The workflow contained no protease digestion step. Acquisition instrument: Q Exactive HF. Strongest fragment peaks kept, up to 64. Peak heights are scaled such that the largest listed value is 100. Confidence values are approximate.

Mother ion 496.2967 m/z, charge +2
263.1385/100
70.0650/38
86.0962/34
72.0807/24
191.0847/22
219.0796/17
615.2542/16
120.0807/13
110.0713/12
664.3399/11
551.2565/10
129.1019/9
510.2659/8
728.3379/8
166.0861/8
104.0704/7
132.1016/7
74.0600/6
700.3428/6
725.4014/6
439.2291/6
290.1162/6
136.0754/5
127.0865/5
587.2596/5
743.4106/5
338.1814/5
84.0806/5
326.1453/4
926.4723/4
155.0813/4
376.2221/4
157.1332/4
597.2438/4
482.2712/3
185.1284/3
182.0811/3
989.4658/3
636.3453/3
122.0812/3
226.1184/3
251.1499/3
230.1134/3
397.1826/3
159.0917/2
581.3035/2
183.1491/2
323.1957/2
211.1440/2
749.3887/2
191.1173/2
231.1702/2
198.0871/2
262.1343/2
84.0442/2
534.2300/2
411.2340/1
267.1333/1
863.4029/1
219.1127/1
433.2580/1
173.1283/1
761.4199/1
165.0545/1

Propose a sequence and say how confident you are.
1. M[+15.9949]AKVITTVL | 95%

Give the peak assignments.
132.1016 y1, 231.1702 y2, 219.0796 b2, 761.4199 b7, 155.0813 b2-CH4SO, 743.4106 b7-H2O, 191.0847 a2, 72.0807 Imm-V, 74.0600 Imm-T, 84.0806 Imm-K-NH3, 86.0962 Imm-L/I

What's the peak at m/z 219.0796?
The peak at m/z 219.0796 is assigned to b2, which represents the first 2 residues (MA), charge 1+.